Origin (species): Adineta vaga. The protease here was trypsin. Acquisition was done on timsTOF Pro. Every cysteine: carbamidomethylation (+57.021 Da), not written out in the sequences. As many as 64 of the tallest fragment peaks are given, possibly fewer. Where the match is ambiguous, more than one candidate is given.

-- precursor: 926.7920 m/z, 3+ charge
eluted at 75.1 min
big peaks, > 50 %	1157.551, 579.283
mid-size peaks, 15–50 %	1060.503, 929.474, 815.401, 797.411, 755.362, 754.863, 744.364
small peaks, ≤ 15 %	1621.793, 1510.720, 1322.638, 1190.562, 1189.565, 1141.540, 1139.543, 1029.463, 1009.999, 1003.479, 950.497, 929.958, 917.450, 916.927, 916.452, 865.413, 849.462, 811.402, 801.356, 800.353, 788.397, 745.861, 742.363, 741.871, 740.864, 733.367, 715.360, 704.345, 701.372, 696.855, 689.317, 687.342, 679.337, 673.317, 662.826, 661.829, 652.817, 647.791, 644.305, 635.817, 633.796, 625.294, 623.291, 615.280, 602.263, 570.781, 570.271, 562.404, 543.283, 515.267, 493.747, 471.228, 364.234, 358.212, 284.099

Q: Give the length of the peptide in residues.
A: It has 26 residues.

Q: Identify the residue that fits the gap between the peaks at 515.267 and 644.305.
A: The separation is 129.038, consistent with glutamate (E) at residue mass 129.043.

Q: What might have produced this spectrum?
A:
1. LTWNEELLHGEWIPGSTAGGSGQPNK (confidence 0.99)

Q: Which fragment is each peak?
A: 579.28 = y13^2, 1157.55 = y13, 744.36 = y8, 815.40 = y9, 755.36 = b12^2+i, 754.86 = b12^2, 1060.50 = y12, 661.83 = b11^2, 1003.48 = y11, 1322.64 = b11, 916.45 = y10, 687.34 = y7, 358.21 = y3, 1139.54 = y13-H2O, 570.27 = y13-H2O^2, 745.86 = b12-H2O^2, 811.40 = b13^2, 635.82 = y14^2, 1621.79 = b13, 644.31 = b5, 652.82 = b11-H2O^2, 364.23 = int. LLH, 515.27 = b4, 543.28 = y5, 1189.57 = y23^2